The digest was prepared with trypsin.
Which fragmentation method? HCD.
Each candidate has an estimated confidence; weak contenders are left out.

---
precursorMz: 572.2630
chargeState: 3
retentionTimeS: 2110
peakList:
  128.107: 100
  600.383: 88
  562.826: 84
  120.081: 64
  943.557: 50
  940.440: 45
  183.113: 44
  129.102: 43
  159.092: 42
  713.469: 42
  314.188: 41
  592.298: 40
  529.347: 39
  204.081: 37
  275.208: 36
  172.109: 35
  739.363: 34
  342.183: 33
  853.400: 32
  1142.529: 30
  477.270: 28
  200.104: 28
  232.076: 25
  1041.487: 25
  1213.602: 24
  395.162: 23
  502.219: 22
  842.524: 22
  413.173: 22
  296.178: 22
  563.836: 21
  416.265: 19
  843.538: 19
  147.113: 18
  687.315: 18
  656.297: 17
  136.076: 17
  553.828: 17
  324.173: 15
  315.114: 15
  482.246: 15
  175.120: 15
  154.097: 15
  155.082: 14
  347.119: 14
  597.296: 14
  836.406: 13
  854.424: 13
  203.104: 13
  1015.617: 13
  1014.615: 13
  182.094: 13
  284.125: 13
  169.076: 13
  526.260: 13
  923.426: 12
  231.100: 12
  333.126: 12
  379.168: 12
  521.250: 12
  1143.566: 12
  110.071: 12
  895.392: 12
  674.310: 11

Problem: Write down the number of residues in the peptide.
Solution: A total of 14 residues.

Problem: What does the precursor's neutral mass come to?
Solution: In daltons, 1713.767, from (m/z − 1.00728) × 3.

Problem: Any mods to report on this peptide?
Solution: Yes (acetylation on the N-terminus and carbamidomethylation on C3).

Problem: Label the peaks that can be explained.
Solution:
- Imm-F, 120.081
- a1, 128.107
- y1-H2O, 129.102
- y1, 147.113
- Imm-W, 159.092
- internal-TT, 203.104
- internal-C[+57.0215]A-CO, 204.081
- internal-C[+57.0215]A, 232.076
- y2, 275.208
- a2, 314.188
- internal-C[+57.0215]AT-H2O, 315.114
- b2-H2O, 324.173
- internal-C[+57.0215]AT, 333.126
- b2, 342.183
- internal-WC[+57.0215], 347.119
- y4, 477.270
- b3, 502.219
- y9 2+, 521.250
- y5, 592.298
- b5-H2O, 656.297
- b5, 674.310
- y12 2+, 687.315
- y6, 739.363
- y7, 853.400
- y8-NH3, 923.426
- y8, 940.440
- y9, 1041.487
- y10, 1142.529

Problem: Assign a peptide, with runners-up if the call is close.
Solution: [+42.0106]-LWC[+57.0215]ATTSNFDSDKK (prob. 0.99)

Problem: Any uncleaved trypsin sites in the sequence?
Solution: The count is 1, after K13.